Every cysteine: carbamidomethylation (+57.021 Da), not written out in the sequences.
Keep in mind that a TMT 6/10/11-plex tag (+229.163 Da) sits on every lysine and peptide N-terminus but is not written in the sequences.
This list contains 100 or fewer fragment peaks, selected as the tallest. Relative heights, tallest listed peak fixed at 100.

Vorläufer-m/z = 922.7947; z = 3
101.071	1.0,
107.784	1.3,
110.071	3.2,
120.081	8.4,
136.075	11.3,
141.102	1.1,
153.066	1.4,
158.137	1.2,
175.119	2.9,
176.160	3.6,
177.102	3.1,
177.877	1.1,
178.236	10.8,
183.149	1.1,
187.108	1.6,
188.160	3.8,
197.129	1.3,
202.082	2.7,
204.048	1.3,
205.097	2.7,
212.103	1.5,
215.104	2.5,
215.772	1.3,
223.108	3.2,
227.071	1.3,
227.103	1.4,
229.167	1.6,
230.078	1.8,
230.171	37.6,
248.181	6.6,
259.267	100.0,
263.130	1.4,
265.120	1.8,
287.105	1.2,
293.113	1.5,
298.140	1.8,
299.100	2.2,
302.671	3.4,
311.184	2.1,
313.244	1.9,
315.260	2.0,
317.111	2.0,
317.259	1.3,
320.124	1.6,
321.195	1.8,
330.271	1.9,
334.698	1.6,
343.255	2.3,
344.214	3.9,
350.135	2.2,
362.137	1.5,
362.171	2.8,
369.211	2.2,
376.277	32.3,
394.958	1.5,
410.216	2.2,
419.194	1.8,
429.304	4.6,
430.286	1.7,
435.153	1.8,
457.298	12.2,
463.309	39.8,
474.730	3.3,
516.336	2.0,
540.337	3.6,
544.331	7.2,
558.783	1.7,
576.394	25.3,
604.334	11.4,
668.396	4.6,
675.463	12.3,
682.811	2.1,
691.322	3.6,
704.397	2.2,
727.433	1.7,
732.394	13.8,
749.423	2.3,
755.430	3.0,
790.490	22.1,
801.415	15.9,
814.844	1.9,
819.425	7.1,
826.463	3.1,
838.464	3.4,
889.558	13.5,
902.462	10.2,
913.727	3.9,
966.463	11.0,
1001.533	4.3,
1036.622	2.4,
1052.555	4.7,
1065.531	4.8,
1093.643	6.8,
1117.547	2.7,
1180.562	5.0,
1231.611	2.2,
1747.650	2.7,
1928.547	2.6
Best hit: NIM[Oxidation]QSM[Oxidation]VDNSYEGFVDVISK
Match confidence: 99%
Calculated mass: 2765.3658 Da | Bond coverage: 16 of 19 | Protein: Putative signal peptide peptidase SppA (sppA, O34525) | Protein positions: 214-233 | Species: Bacillus subtilis | Residues whose order the peaks leave open: N9-E12
Matched peaks: 463.309 y2, 230.171 tag ion, 376.277 y1, 576.394 y3, 790.490 y5, 801.415 b5-H2O, 732.394 b4, 889.558 y6, 675.463 y4, 457.298 b2, 604.334 b3, 136.075 imm(Y), 966.463 b6, 902.462 b6-CH4SO, 120.081 imm(F), 819.425 b5, 1093.643 y8, 1180.562 b8, 1065.531 b7, 429.304 a2, 668.396 b4-CH4SO, 1001.533 b7-CH4SO, 344.214 b1, 540.337 b3-CH4SO, 177.102 internal GF-CO, 755.430 b5-CH4SO, 362.171 internal FVD, 205.097 internal GF, 202.082 internal NS, 215.104 internal VD, 1036.622 y7, 299.100 internal DNS-H2O, 350.135 internal YEG, 704.397 a4, 317.111 internal DNS, 419.194 internal GFVD, 230.078 internal DN, 265.120 internal YE-CO, 187.108 internal VD-CO, 293.113 internal YE, 362.137 internal M[Oxidation]VD, 101.071 imm(Q)

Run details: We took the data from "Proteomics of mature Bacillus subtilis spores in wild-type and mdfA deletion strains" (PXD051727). Sample origin: Bacillus subtilis PY79. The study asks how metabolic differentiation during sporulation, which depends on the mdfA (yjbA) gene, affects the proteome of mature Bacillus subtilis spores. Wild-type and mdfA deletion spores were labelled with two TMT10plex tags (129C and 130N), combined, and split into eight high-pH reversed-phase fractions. Experimental condition: strain: PY79; material: mature spores; extract: high pH reversed-phase peptide fraction; fraction: 4. The protein sample was treated with trypsin for digestion. Measured on Orbitrap Fusion.